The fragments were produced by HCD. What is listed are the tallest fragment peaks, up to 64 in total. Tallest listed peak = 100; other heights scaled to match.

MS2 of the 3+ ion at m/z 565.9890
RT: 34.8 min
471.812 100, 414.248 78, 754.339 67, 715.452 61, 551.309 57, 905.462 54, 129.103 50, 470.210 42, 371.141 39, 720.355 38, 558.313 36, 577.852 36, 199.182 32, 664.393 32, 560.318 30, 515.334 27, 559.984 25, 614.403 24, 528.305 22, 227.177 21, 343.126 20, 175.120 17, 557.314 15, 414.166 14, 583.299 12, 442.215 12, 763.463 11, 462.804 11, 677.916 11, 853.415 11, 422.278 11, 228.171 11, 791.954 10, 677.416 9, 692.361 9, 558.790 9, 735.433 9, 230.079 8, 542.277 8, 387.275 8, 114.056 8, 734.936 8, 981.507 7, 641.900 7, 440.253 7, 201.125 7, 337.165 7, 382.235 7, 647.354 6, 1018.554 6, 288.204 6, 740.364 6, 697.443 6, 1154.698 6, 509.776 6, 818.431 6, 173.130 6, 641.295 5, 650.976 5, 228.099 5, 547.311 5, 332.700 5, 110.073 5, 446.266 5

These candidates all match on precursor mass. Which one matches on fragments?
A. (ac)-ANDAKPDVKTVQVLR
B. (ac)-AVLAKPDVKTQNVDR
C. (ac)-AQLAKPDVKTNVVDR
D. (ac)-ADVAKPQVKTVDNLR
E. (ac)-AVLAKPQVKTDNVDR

Result: A, (ac)-ANDAKPDVKTVQVLR. b and y ions that find a matching peak: 21 for A, 3 for B, 3 for C, 4 for D and 3 for E.

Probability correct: 99%
Fragment ions: 114.056: b1, 173.130: TV-CO internal, 175.120: y1, 201.125: TV internal, 228.099: b2, 228.171: VK internal, 230.079: ND internal, 288.204: y2, 343.126: b3, 387.275: y3, 414.166: b4, 422.278: y7++, 440.253: KPDV internal, 462.804: y8-H2O++, 471.812: y8++, 515.334: y4, 528.305: y14+++, 559.984: precursor-H2O+++, 560.318: precursor-NH3+++, 577.852: y10++, 614.403: y5, 641.900: y11++, 677.416: y12++, 677.916: y12++ iso1, 697.443: y6-H2O, 715.452: y6, 734.936: y13++, 735.433: y13++ iso1, 754.339: b7, 791.954: y14++, 853.415: b8, 981.507: b9, 1154.698: y10